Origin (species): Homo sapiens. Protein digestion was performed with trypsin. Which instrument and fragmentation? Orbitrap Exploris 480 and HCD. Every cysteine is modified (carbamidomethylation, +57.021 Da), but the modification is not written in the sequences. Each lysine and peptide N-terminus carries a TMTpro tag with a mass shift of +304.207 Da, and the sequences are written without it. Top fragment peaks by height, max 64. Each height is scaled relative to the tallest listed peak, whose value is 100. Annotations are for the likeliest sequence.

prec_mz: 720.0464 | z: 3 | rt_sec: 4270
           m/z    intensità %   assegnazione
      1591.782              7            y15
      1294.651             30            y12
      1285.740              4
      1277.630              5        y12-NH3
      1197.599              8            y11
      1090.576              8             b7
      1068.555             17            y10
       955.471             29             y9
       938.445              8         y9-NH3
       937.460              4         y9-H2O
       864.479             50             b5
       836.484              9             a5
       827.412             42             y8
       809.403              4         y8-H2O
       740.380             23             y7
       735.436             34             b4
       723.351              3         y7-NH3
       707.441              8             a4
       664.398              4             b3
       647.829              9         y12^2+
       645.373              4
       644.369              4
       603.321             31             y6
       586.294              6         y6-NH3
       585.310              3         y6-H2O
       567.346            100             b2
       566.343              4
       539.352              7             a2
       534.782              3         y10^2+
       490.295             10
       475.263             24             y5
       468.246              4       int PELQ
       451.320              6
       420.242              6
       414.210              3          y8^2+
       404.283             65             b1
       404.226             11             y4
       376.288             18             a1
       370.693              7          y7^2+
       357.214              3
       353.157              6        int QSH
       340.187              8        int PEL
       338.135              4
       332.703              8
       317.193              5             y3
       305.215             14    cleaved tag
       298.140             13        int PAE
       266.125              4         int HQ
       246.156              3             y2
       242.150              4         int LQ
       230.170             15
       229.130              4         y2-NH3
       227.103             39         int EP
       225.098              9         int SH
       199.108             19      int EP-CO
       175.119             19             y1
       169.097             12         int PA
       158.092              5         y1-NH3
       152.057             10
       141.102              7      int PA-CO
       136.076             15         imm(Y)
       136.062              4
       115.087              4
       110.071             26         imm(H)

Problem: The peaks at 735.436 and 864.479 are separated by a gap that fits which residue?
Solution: A residue mass of 129.043, that of glutamate (E), matches the observed gap of 129.043.

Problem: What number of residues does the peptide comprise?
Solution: 17 amino acid residues.

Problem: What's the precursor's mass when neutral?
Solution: It is 2157.117 Da, since (m/z − 1.00728) × 3 gives that value.

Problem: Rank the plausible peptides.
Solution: VYPAEPELQSHQASAAR
Reliability: secure, 99%

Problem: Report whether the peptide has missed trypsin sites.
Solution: The peptide contains none.

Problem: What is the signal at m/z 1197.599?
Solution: The peak at m/z 1197.599 belongs to y11, i.e. the last 11 residues (ELQSHQASAAR), charge 1+.